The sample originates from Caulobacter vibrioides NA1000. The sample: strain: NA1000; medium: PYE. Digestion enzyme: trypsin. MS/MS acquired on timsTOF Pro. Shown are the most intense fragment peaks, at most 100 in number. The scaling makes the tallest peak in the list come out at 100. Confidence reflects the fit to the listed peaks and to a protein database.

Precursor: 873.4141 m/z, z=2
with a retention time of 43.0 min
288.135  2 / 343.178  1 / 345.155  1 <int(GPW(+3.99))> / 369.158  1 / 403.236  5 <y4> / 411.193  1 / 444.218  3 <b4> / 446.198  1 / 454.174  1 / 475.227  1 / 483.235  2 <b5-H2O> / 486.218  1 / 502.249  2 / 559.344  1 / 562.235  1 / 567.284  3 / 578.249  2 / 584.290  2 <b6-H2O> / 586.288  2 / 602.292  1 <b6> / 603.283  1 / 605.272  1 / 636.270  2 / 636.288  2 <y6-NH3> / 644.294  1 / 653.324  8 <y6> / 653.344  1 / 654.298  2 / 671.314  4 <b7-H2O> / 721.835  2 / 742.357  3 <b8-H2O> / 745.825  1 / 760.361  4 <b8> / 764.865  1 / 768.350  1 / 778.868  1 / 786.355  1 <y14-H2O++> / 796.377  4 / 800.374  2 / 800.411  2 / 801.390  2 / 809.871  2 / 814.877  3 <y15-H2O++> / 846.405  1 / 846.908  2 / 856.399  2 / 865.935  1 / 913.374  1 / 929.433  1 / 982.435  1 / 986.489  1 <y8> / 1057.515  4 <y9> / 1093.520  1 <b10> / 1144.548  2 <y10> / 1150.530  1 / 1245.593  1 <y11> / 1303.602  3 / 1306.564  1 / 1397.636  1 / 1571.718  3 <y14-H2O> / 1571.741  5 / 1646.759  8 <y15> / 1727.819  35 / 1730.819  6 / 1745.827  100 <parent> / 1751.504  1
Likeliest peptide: VGPW(+3.99)GTSAWFSYANAK
How sure: 0.85
Could also be: something unlisted (0.15)
Mods: oxidation to kynurenine on W4
Precursor error: -4.2 ppm
Backbone bonds with an ion: 8 of 15
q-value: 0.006
Neutral mass: 1744.814 Da
Residues whose order the peaks leave open: G2-W4, W9-F10, S11-Y12, A13-K16